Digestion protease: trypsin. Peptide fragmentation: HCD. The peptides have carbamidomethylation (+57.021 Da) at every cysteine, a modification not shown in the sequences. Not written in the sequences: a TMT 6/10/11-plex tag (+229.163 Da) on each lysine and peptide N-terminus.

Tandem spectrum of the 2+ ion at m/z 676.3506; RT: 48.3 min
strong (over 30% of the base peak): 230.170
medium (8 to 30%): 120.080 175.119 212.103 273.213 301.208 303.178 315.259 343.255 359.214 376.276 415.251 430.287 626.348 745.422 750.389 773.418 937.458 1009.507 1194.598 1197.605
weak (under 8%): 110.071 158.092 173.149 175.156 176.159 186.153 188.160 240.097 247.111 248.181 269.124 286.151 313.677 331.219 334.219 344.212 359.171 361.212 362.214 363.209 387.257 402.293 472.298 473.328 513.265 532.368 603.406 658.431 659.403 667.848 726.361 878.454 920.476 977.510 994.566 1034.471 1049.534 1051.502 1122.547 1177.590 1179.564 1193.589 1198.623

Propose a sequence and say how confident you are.
  ANPNFFEQR 99%

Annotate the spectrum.
y1 +R (175.12) | y2 +Q (303.18) | y5 +FFE (726.36) | y7 +PN (937.46) | y8 +N (1051.50) | b1 +A (301.21) | b2 +N (415.25) | b4 +PN (626.35) | b5 +F (773.42) | b6 +F (920.48) | b7 +E (1049.53) | b8 +Q (1177.59) | y1-NH3 (158.09) | y2-NH3 (286.15) | y8-NH3 (1034.47) | a1 (273.21) | a2 (387.26) | a5 (745.42) | precursor-NH3^2 (667.85) | int(PNF) (359.17) | imm F (120.08) | intact tag (230.17)

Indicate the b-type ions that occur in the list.
b1, b2, b4, b5, b6, b7 and b8.